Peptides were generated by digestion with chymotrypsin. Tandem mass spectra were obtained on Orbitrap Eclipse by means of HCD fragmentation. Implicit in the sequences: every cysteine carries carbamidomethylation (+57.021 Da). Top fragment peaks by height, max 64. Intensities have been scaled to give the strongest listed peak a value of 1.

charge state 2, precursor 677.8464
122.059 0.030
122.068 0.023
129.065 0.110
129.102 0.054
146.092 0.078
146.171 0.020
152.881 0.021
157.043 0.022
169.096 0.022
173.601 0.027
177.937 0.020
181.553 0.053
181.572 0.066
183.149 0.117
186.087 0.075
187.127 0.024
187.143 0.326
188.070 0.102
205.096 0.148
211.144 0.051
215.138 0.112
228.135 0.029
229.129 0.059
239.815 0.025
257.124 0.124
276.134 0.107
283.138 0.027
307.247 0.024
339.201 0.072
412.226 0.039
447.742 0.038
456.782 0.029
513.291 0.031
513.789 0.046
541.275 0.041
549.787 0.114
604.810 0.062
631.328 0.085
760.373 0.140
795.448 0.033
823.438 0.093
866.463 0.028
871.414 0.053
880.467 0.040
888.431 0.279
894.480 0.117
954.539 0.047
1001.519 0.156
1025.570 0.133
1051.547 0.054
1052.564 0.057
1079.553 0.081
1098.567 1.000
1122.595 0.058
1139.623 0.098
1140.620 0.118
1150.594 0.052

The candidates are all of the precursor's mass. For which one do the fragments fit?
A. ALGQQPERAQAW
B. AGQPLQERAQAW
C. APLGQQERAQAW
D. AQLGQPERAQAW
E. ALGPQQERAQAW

B; AGQPLQERAQAW. Compare the matched b and y ions: 7 for A, 13 for B, 10 for C, 7 for D and 9 for E.

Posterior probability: 99%
Labelled peaks: 1098.567 is y9, 888.431 is y7, 1001.519 is y8, 205.096 is y1, 760.373 is y6, 257.124 is b3, 183.149 is int(PL-28), 549.787 is y9^2, 129.065 is b2, 276.134 is y2, 631.328 is y5, 1079.553 is b10, 186.087 is int(GQ), 339.201 is int(QPL), 604.810 is y10-18^2, 229.129 is a3, 1122.595 is a11, 871.414 is y7-17, 1150.594 is b11, 211.144 is int(PL), 541.275 is y9-17^2, 880.467 is b8, 283.138 is int(GQP)